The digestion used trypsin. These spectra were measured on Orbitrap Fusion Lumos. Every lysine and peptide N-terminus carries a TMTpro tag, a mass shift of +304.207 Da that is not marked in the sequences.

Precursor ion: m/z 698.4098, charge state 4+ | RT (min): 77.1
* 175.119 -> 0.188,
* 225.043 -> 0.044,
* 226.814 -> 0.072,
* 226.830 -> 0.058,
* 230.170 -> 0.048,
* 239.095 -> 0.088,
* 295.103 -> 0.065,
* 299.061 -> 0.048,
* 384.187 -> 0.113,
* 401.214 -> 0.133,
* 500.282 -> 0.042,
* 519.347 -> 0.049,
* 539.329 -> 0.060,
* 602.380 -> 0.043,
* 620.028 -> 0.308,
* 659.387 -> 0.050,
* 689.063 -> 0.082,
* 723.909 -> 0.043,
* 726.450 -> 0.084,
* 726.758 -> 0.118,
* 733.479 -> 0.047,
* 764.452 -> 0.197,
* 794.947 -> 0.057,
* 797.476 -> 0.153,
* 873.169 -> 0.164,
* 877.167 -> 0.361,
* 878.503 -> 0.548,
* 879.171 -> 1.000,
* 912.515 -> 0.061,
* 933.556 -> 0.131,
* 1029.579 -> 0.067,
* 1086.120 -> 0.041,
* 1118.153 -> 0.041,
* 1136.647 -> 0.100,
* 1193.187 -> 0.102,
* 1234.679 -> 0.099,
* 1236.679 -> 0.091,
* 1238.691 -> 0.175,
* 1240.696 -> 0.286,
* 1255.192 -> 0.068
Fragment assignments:
ion	m/z
y1	175.119
y3-NH3	384.187
y3	401.214
y4	500.282
b2	519.347
b3-H2O	602.380
y13+++	620.028
b9++	659.387
b13+++	689.063
b10++	723.909
y6	726.450
b14+++	726.758
b4	733.479
b15+++	764.452
y11++	794.947
b16+++	797.476
y8	912.515
b6	933.556
y15++	1029.579
y16++	1086.120
y17++	1136.647
y18++	1193.187
Ranked matches:
#1 TITIAELRDEKGELLVPER (99%)
Modified residues: only the fixed ones | Formula: C111[13C]14H214N28[15N]4O38 | Theoretical neutral mass: 2789.6148 Da | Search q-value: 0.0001 | Measured neutral mass: 2789.610 Da